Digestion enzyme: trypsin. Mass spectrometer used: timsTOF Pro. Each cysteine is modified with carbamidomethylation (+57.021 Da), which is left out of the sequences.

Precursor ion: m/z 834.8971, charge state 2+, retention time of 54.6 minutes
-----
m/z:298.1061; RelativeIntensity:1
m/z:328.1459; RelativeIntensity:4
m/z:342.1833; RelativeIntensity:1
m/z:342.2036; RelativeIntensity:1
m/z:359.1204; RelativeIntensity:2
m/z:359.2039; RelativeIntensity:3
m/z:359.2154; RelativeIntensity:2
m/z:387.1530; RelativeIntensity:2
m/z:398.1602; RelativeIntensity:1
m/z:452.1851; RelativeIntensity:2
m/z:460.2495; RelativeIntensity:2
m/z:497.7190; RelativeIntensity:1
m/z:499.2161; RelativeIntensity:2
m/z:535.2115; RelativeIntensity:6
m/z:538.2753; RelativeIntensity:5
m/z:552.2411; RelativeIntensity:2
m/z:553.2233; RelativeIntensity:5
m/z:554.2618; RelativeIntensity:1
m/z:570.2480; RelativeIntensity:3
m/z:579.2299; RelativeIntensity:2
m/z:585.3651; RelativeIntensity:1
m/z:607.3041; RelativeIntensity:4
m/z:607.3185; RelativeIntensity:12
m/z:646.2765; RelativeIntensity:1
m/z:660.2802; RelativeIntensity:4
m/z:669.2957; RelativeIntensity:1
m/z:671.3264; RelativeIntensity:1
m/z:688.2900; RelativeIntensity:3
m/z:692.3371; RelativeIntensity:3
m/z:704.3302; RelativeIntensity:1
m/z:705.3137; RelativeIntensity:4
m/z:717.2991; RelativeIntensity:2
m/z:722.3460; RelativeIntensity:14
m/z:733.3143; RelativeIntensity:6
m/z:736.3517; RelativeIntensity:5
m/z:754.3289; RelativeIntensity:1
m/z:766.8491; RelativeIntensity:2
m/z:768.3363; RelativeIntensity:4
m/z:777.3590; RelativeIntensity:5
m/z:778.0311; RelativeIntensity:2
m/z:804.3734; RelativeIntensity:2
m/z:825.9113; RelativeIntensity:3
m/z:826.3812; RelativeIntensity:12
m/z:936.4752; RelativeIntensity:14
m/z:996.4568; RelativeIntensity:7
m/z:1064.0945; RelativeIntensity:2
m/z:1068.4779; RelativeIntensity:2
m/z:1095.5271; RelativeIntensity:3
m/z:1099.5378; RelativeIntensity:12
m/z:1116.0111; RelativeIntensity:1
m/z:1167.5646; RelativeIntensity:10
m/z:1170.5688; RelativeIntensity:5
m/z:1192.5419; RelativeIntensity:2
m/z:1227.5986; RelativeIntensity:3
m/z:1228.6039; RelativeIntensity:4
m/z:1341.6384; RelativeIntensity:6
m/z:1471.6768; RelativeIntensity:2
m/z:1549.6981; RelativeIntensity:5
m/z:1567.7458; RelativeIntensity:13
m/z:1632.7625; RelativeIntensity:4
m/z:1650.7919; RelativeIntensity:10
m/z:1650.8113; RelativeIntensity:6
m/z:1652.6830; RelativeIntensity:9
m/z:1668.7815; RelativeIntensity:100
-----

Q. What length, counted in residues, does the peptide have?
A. 15 residues in total.

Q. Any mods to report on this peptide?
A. Negative.

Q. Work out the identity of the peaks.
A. 359.2039: y3; 460.2495: y4; 607.3185: y5; 722.3460: y6; 936.4752: y8; 1099.5378: y9; 1170.5688: y10; 1227.5986: y11; 1341.6384: y12; 671.3264: y12++; 1567.7458: y14; 328.1459: b3; 499.2161: b5; 570.2480: b6; 733.3143: b7; 704.3302: y6-H2O; 705.3137: y6-NH3; 552.2411: b6-H2O; 553.2233: b6-NH3; 826.3812: prec-NH3++; 1668.7815: prec; 1228.6039: y11 M+1

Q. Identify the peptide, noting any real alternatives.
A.
1. TPENGAYTLDFTPSR (confidence 0.99)

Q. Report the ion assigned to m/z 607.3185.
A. The ion observed at m/z 607.3185 is y5. It represents the last 5 residues (FTPSR), charge 1+.

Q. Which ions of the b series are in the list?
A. b3, b5, b6 and b7.

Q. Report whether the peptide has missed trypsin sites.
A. It has none.